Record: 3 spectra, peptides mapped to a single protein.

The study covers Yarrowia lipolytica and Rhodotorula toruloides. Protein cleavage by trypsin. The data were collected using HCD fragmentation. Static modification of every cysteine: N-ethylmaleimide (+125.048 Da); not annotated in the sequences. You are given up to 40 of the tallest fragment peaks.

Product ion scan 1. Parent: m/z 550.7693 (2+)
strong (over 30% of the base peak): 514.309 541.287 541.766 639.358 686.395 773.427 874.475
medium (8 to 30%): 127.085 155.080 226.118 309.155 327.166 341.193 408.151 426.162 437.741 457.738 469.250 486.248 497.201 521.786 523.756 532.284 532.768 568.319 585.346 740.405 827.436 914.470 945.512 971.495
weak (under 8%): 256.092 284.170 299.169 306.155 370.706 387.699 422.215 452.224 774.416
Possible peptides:
* EGSSTAVQGHK (almost certain, 99%)
Annotation:
b3-18: 256.092
y2: 284.170
int(AVQ): 299.169
y3: 341.193
y7^2+: 370.706
int(VQGH): 422.215
y4-17: 452.224
y9^2+: 457.738
y4: 469.250
y10^2+: 486.248
parent-18^2+: 541.766
y5: 568.319
y6: 639.358
y7: 740.405
y8: 827.436
y9: 914.470
y10: 971.495

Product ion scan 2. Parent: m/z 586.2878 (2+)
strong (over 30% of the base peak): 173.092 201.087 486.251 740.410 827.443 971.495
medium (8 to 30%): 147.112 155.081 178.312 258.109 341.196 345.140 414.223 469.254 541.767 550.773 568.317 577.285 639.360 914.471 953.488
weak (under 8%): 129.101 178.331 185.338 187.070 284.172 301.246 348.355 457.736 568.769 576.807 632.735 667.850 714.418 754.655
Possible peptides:
* AEGSSTAVQGHK (almost certain, 99%)
Annotation:
y1-18: 129.101
y1: 147.112
a2: 173.092
int(EG): 187.070
b2: 201.087
b3: 258.109
y2: 284.172
y3: 341.196
b4: 345.140
y8^2+: 414.223
y9^2+: 457.736
y4: 469.254
y10^2+: 486.251
y11-18^2+: 541.767
y11^2+: 550.773
y5: 568.317
parent-18^2+: 577.285
y6: 639.360
y7: 740.410
y8: 827.443
y9: 914.471
y10-18: 953.488
y10: 971.495

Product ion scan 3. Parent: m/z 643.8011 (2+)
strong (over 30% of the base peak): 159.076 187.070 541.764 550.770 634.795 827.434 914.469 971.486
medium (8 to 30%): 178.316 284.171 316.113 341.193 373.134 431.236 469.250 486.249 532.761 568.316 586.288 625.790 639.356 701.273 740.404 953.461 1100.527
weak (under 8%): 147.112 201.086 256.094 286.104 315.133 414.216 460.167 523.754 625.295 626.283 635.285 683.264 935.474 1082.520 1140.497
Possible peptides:
* DAEGSSTAVQGHK (almost certain, 99%)
Annotation:
y1: 147.112
a2: 159.076
b2: 187.070
int(AE): 201.086
y2: 284.171
b3: 316.113
y3: 341.193
b4: 373.134
b5: 460.167
y4: 469.250
y10^2+: 486.249
y11-18^2+: 541.764
y11^2+: 550.770
y5: 568.316
y12^2+: 586.288
parent-18^2+: 634.795
parent-17^2+: 635.285
y6: 639.356
b8-18: 701.273
y7: 740.404
y8: 827.434
y9: 914.469
y10: 971.486
y11-18: 1082.520
y11: 1100.527
b12: 1140.497

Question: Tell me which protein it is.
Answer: Phosphatidyl-N-methylethanolamine N-methyltransferase (FGENESH: predicted gene_3.19, A0A0K3CAN2, Rhodotorula toruloides).

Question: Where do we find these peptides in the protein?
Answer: DAEGSSTAVQGHK (206-218), AEGSSTAVQGHK (207-218), EGSSTAVQGHK (208-218).

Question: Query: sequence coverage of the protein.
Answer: 13 of its 220 residues (6%).